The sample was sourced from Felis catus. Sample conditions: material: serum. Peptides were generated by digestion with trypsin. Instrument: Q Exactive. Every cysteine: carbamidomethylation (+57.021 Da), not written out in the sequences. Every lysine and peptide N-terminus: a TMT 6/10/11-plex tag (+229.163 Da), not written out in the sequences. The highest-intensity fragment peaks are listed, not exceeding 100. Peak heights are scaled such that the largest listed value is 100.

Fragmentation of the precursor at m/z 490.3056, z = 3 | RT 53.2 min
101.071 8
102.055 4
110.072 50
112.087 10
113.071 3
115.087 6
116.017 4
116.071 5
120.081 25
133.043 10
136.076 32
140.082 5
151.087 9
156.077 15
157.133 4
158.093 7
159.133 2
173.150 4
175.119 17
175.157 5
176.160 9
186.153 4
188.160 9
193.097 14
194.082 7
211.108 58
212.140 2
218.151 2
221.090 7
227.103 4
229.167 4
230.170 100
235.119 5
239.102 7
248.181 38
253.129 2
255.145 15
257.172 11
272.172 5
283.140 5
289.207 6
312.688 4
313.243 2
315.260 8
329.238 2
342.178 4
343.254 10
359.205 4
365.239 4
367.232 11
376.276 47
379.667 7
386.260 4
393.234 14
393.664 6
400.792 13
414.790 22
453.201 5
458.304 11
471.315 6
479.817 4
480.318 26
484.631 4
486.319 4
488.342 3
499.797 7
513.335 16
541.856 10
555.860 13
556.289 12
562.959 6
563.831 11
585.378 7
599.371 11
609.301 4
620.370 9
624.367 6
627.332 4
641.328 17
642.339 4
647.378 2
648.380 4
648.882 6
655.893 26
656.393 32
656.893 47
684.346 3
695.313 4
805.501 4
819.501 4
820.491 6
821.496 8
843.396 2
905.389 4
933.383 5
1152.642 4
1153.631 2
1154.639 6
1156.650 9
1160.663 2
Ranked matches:
1) LQKPGQSPR	99%
Modifications: only the fixed ones
Elemental formula: C59[13C]8H115N17[15N]2O17
Precursor error: +1.5 ppm
Neutral mass: 1467.895 Da
Residues whose order the peaks leave open: P4-Q6
Fragment assignments: 101.071 [immonium Q], 112.087 [immonium R-NH3], 158.093 [y1-NH3], 175.119 [y1], 230.170 [intact tag], 255.145 [y2-NH3], 272.172 [y2], 315.260 [a1], 342.178 [y3-NH3], 343.254 [b1], 359.205 [y3], 414.790 [b3++], 471.315 [b2], 484.631 [parent-NH3+++], 499.797 [y7++], 555.860 [b6++], 563.831 [y8++], 599.371 [b7++]